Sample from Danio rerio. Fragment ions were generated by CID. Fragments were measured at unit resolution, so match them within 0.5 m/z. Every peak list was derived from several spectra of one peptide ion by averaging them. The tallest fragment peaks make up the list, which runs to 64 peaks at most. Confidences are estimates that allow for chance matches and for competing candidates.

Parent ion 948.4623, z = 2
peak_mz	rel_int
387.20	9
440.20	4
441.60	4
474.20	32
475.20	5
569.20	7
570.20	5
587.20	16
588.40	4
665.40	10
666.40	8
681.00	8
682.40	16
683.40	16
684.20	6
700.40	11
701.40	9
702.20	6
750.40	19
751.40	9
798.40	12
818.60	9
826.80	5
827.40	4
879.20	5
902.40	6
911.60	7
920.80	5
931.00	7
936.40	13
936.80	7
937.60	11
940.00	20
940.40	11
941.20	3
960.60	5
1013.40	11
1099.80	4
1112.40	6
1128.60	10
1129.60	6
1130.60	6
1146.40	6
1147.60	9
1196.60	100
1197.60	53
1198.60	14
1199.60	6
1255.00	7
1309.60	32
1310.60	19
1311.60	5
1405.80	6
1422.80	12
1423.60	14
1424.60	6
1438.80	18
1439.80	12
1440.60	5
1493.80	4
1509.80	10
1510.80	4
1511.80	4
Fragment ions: 387.20 (y3+) | 440.20 (b4-H2O+) | 474.20 (y4+) | 475.20 (y4+ isotope) | 587.20 (b5+ or y5+) | 682.40 (b6-H2O+) | 700.40 (b6+) | 750.40 (y6+) | 751.40 (y6+ isotope) | 936.40 (y7+) | 960.60 (b8+) | 1128.60 (b9-H2O+) | 1146.40 (b9+) | 1196.60 (y9+) | 1197.60 (y9+ isotope) | 1309.60 (y10+ or b10+) | 1405.80 (b11-NH3+) | 1422.80 (b11+) | 1438.80 (y11+) | 1439.80 (y11+ isotope) | 1509.80 (b12+) | 1510.80 (b12+ isotope)
Peptide: NETLELPYWYLSPDR [firm, 99%]
Modifications: none | Chemical formula: C88H126N20O27 | Calculated mass: 1894.9101 Da | Matched intensity: 56% | Bonds covered: 6 of 14 | Residues the ladder does not order: N1-L4, E5-L6, P7-Y8, Y10-L11, P13-R15